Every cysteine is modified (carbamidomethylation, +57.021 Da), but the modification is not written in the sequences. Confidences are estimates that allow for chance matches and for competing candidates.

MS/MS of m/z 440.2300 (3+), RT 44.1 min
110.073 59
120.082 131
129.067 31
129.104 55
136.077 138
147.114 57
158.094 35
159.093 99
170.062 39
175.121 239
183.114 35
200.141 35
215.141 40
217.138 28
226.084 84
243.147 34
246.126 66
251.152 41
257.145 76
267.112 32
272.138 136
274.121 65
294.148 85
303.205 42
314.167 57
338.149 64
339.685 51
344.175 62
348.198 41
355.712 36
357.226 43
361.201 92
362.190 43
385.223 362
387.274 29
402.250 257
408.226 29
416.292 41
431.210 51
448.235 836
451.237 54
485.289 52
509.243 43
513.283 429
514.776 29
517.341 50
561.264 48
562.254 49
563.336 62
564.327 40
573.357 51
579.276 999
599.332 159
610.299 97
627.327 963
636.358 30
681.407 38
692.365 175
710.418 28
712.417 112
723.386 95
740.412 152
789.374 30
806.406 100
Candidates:
- RDLQNLMSWR: almost certain, 99%
Calculated mass: 1317.6612 Da; Mass error: +5.3 ppm; Precursor neutral mass: 1317.668 Da; Stretches of unproven order: R1-D2
Peak assignments:
| m/z | ion |
|---|---|
| 579.276 | y4 |
| 627.327 | b5 |
| 448.235 | y3 |
| 513.283 | b4 |
| 385.223 | b3 |
| 175.121 | y1 |
| 692.365 | y5 |
| 599.332 | a5 |
| 740.412 | b6 |
| 272.138 | b2 |
| 712.417 | a6 |
| 806.406 | y6 |
| 159.093 | immonium W |
| 610.299 | b5-NH3 |
| 723.386 | b6-NH3 |
| 361.201 | y2 |
| 257.145 | b4(2+) |
| 246.126 | int SW-CO |
| 274.121 | int SW |
| 344.175 | y2-NH3 |
| 314.167 | b5(2+) |
| 485.289 | a4 |
| 431.210 | y3-NH3 |
| 562.254 | y4-NH3 |
| 561.264 | y4-H2O |
| 357.226 | a3 |
| 158.094 | y1-NH3 |
| 789.374 | y6-NH3 |

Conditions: This one is from Homo sapiens. Peptides were fragmented with HCD.